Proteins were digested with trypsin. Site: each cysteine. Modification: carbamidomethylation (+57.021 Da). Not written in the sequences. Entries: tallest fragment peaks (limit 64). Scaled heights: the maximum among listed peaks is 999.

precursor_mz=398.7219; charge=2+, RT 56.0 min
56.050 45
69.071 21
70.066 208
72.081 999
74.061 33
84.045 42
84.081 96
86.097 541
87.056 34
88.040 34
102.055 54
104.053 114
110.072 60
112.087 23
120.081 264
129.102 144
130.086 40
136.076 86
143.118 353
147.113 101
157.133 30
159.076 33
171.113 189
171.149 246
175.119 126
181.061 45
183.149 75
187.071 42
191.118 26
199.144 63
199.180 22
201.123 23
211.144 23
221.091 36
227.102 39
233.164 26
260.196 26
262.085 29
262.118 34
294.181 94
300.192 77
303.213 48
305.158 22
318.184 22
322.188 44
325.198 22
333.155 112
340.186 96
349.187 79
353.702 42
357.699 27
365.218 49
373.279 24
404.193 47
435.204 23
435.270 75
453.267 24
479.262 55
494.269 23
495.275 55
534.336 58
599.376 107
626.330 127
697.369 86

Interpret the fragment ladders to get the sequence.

Precursor m/z 398.7219, charge 2+, neutral mass 795.429 Da.

y series read C-terminus first; origin at water plus a proton (19.018):
y1 147.113: +128.095 = K
y2 294.181: +147.068 = F
y3 365.218: +71.037 = A
y4 479.262: +114.044 = N
y5 626.330: +147.068 = F
y6 697.369: +71.039 = A
From the end of the y ladder to the whole peptide (MH+): 99.07 = V

In the b series, reading runs from the N-terminus and begins at a proton (1.007):
b2 171.113: +170.106 = a gap that may be A + V, or G + L/I (this step gives no order)
b3 318.184: +147.071 = F

Matched to VAFNAFK, 795.428 Da calc.

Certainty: 0.99
Peak labels: 147.113 -> y1 +K | 294.181 -> y2 +F | 365.218 -> y3 +A | 479.262 -> y4 +N | 626.330 -> y5 +F | 697.369 -> y6 +A | 349.187 -> y6++ | 171.113 -> b2 +VA | 318.184 -> b3 +F | 129.102 -> y1-H2O | 130.086 -> y1-NH3 | 305.158 -> y5-NH3++ | 143.118 -> a2 | 262.118 -> internal-FN | 333.155 -> internal-AFN | 404.193 -> internal-AFNA | 72.081 -> imm V | 84.081 -> imm K-NH3 | 87.056 -> imm N | 120.081 -> imm F